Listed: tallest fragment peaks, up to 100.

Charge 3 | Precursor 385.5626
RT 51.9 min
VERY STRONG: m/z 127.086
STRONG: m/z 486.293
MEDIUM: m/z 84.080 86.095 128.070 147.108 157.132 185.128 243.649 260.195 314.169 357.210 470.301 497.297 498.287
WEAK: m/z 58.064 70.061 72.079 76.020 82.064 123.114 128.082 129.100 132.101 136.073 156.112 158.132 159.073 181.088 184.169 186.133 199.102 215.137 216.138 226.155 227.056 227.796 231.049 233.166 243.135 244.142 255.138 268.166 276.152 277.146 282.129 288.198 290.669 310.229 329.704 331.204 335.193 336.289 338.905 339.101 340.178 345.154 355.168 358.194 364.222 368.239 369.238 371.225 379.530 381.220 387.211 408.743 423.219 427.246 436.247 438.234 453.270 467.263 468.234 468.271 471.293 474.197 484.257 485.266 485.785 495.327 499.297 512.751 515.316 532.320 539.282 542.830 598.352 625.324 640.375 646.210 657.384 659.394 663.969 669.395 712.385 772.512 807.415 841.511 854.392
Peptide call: ALEALK[Carbamyl]PELK
Reliability: 90%
Other contenders: none close
Mods: carbamylation on K6 | Mass error: -4.1 ppm | Matched intensity: 35% | Backbone bonds with an ion: 5 of 9 | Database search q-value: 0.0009 | Protein match: Malate dehydrogenase (L484_015952, W9QNR6) | Position in protein: 370-379
Marked peaks:
486.293  y4+
185.128  b2+
84.080  imm. K-NH3
157.132  a2+
243.649  y4++
86.095  imm. L/I
498.287  b5+
260.195  y2+
314.169  b3+
186.133  b2+ isotope
371.225  y3-H2O+
841.511  y7+
485.266  int(EALK[Carbamyl])
657.384  y5+
485.785  y8++
640.375  y5-NH3+
669.395  b6+

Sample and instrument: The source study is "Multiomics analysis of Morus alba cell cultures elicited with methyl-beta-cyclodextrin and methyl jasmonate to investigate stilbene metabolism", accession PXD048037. The sample material stems from Morus alba. Protein cleavage by trypsin. Run on 6550 iFunnel Q-TOF LC/MS, fragmented with CID.